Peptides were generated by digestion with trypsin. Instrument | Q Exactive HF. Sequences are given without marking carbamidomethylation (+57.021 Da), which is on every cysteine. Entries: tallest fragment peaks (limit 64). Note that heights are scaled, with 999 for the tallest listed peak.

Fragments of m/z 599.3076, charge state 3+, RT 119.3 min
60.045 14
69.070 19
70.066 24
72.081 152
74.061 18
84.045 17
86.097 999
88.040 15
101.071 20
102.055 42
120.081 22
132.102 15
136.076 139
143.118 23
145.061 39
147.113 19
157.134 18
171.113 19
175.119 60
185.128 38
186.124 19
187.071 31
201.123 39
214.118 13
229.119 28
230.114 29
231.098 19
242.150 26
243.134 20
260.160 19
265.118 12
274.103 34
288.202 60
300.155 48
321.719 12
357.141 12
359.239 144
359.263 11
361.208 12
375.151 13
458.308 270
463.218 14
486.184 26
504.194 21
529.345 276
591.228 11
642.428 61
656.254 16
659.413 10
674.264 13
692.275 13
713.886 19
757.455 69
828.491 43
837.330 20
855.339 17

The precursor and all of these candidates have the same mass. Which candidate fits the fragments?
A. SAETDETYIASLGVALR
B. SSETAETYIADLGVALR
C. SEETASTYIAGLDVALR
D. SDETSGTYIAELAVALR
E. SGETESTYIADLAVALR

E. b and y ions matched to peaks: 5 for A, 4 for B, 4 for C, 7 for D and 16 for E.

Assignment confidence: secure
Annotation:
ion	m/z
L/I immonium	86.097
y5+	529.345
y4+	458.308
V immonium	72.081
y3+	359.239
Y immonium	136.076
y7+	757.455
y6+	642.428
y1+	175.119
y2+	288.202
internal IAD	300.155
y8+	828.491
E immonium	102.055
b2+	145.061
internal DL-CO	201.123
internal IA	185.128
b3+	274.103
internal GE	187.071
internal DL	229.119
b5-H2O+	486.184
internal AVA	242.150
internal AV-CO	143.118
b5+	504.194
b8-H2O+	837.330
internal ET	231.098
internal AV	171.113
internal IA-CO	157.134
T immonium	74.061
E-H2O immonium	84.045
b8+	855.339
D immonium	88.040
a1+	60.045
internal YIAD	463.218
b4+	375.151
b7-H2O+	674.264
b7+	692.275
y6++	321.719
internal TY	265.118
b4-H2O+	357.141
b6+	591.228